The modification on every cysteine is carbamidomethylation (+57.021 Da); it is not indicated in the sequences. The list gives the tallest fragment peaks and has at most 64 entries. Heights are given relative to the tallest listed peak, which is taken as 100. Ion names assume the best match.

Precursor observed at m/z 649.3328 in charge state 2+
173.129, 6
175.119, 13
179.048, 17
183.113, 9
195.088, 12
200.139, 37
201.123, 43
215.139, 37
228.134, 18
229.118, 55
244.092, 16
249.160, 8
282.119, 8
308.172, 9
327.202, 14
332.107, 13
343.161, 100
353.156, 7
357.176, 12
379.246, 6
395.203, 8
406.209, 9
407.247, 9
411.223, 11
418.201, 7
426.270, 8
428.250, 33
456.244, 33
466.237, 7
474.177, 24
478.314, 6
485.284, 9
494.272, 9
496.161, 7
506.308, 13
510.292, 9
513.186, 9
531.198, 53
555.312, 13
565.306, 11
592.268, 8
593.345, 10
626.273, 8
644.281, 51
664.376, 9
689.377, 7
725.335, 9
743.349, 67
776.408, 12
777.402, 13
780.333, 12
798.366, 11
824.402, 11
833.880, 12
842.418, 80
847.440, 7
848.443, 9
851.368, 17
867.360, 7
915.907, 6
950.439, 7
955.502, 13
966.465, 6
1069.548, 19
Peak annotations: 343.161 [b3], 842.418 [y8], 743.349 [y7], 229.118 [b2], 531.198 [y5], 644.281 [y6], 201.123 [a2], 200.139 [int NI-CO], 428.250 [a4], 456.244 [b4], 474.177 [y4], 1069.548 [y10], 228.134 [int NI], 179.048 [y1], 244.092 [int EN], 327.202 [int NIV], 955.502 [y9], 555.312 [b5], 195.088 [int GH], 357.176 [int ENI], 824.402 [y8-H2O], 725.335 [y7-H2O], 308.172 [int IGH], 513.186 [y5-H2O], 395.203 [int IGHS], 282.119 [int GHS], 426.270 [int NIVV], 626.273 [y6-H2O], 353.156 [int GHSA]
Top candidate: VENIVVIGHSAC
Probability: 0.99
Modifications: only the fixed ones
Formula: C55H92N16O18S
Calculated monoisotopic mass: 1296.6496 Da
Backbone bonds with an ion: 8 of 11
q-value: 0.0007
Precursor neutral mass: 1296.651 Da
Order not shown by the fragments: V1-E2, H9-A11

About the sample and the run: Sampled organism(s): Nicotiana benthamiana. Experimental condition: material: leaf; treatment: AZD-8055 (TOR inhibitor); dose: 10 µM. Enzyme used for proteolysis: trypsin. Spectra were acquired by HCD fragmentation; the instrument was Q Exactive.